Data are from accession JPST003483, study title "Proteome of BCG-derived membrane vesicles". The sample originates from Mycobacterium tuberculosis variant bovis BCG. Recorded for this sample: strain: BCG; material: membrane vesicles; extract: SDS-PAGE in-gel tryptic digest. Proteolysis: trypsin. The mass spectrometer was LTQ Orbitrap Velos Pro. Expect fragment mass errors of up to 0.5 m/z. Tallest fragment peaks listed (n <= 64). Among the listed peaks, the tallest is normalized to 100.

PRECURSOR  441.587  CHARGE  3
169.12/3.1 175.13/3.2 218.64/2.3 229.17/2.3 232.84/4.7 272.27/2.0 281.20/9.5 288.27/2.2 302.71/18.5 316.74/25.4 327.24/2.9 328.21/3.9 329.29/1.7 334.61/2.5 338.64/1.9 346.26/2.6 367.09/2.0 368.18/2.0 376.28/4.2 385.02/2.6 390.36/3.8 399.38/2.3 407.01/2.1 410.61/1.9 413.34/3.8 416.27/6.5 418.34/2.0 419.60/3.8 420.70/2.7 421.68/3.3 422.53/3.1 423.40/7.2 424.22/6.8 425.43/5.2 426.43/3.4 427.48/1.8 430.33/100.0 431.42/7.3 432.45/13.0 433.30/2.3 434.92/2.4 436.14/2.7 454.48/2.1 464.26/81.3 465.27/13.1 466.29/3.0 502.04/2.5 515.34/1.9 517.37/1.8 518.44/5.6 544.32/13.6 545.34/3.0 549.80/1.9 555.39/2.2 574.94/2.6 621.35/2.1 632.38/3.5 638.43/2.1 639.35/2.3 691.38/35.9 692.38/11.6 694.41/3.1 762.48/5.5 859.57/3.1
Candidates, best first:
- [Carbamidomethyl]-RLHPAFQQLR	85%
Intensity explained: 67%; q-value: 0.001; Source protein: Alpha-1,4-glucan:maltose-1-phosphate maltosyltransferase (glgE, P9WQ17); Protein's organism: Mycobacterium tuberculosis; Stretches of unproven order: none
Explained peaks: y7^2+ at 430.33, b3 at 464.26, y5 at 691.38, b5^2+ at 316.74, y4 at 544.32, b3 iso1 at 465.27, y5 iso1 at 692.38, b4^2+ at 281.20, y3 at 416.27, y6 at 762.48, b6^2+ at 390.36, b5 at 632.38, y1 at 175.13, y7 at 859.57, y4 iso1 at 545.34, b2 at 327.24, b9^2+ at 574.94, y2 at 288.27, y9^2+ at 555.39